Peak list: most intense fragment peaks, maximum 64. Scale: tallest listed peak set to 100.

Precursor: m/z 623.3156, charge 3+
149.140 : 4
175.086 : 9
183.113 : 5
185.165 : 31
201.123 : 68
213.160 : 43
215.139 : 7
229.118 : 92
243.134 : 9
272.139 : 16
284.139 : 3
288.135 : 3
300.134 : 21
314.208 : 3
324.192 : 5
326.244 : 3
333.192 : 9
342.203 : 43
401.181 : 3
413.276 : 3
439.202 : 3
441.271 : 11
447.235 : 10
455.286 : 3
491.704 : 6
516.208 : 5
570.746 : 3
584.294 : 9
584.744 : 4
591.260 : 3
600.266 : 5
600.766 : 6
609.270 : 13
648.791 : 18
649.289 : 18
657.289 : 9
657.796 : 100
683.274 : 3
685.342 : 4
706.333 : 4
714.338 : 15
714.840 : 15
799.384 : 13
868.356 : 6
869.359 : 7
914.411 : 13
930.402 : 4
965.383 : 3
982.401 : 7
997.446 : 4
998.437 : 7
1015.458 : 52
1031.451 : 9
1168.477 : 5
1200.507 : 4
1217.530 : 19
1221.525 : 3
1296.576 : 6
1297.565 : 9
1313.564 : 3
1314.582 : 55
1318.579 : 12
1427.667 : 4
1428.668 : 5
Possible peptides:
* VELVLPW[+15.9949]TDNTHNWK, 0.35
* VEIVLPW[+15.9949]TDNTHNWK, 0.35
Leucine and isoleucine cannot be told apart here.
Observed mass: 1866.925 Da
Ions assigned (top candidate): y_2 +WK = 333.192, y_3 +N = 447.235, y_4 +H = 584.294, y_5 +T = 685.342, y_6 +N = 799.384, y_7 +D = 914.411, y_8 +T = 1015.458, y_9 +W[+15.9949] = 1217.530, y_9(2+) = 609.270, y_10 +P = 1314.582, y_10(2+) = 657.796, y_11 +L = 1427.667, y_11(2+) = 714.338, b_2 +VE = 229.118, b_3 +L = 342.203, b_4 +V = 441.271, y_4-NH3(2+) = 284.139, y_8-H2O = 997.446, y_8-NH3 = 998.437, y_9-NH3 = 1200.507, y_9-H2O(2+) = 600.266, y_10-H2O = 1296.576, y_10-NH3 = 1297.565, y_10-H2O(2+) = 648.791, y_10-NH3(2+) = 649.289, b_3-H2O = 324.192, a_2 = 201.123, a_3 = 314.208, a_4 = 413.276, LV-CO internal = 185.165, LV internal = 213.160, EL-CO internal = 215.139, EL internal = 243.134, PW[+15.9949]-CO internal = 272.139, PW[+15.9949] internal = 300.134, LVL internal = 326.244, PW[+15.9949]T internal = 401.181, ELVL internal = 455.286, PW[+15.9949]TD internal = 516.208, y_9-H2O(2+)+i = 600.766, y_11(2+)+i = 714.840, y_11+i = 1428.668

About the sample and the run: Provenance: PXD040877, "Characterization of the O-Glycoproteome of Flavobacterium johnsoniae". The origin of the sample is Flavobacterium johnsoniae UW101. Conditions of this sample: strain: UW101; extract: SDS-PAGE gel bands, trypsin digest. Proteolysis: trypsin. Spectra were acquired on Orbitrap Fusion Lumos.